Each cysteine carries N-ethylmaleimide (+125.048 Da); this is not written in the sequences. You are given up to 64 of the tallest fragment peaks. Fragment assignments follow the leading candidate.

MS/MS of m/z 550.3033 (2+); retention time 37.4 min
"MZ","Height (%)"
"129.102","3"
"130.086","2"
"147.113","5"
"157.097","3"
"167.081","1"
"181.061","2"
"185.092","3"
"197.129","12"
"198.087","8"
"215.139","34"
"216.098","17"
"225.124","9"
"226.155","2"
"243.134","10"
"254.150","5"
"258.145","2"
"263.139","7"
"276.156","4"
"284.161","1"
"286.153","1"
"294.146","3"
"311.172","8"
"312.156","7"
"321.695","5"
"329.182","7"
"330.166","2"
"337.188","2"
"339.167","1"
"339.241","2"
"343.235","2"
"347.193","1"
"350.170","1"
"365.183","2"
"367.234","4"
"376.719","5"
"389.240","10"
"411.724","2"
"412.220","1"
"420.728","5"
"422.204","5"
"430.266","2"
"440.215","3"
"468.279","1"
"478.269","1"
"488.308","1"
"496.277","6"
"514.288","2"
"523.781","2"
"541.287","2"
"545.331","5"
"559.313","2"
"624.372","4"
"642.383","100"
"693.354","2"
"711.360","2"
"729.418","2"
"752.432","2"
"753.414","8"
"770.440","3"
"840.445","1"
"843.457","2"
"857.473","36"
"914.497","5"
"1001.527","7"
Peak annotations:
| m/z | ion |
|---|---|
| 147.113 | y(1) |
| 276.156 | y(2) |
| 389.240 | y(3) |
| 488.308 | y(4) |
| 545.331 | y(5) |
| 642.383 | y(6) |
| 321.695 | y(6)++ |
| 770.440 | y(7) |
| 857.473 | y(8) |
| 243.134 | b(2) |
| 330.166 | b(3) |
| 129.102 | y(1)-H2O |
| 130.086 | y(1)-NH3 |
| 258.145 | y(2)-H2O |
| 624.372 | y(6)-H2O |
| 752.432 | y(7)-H2O |
| 753.414 | y(7)-NH3 |
| 376.719 | y(7)-H2O++ |
| 840.445 | y(8)-NH3 |
| 420.728 | y(8)-NH3++ |
| 225.124 | b(2)-H2O |
| 312.156 | b(3)-H2O |
| 440.215 | b(4)-H2O |
| 693.354 | b(7)-H2O |
| 215.139 | a(2) |
| 157.097 | internal GV |
| 198.087 | internal SQ-H2O |
| 216.098 | internal SQ |
| 254.150 | internal PGV |
| 311.172 | internal LSQ-H2O |
| 329.182 | internal LSQ |
| 367.234 | internal PGVL |
| 496.277 | internal PGVLE |
Best hit: ELSQPGVLEK, confident, 99%
Molecular formula: C48H82N12O17
Calculated monoisotopic mass: 1098.5921 Da
Explained intensity: 80%

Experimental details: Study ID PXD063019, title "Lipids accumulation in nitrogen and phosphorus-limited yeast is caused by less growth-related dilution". Species listed for the study: Yarrowia lipolytica and Rhodotorula toruloides. Recorded for this sample: strain: IFO0880; material: cells; method: label-free data-dependent acquisition, Orbitrap Fusion Lumos. The protease here was trypsin. Dissociation method: HCD.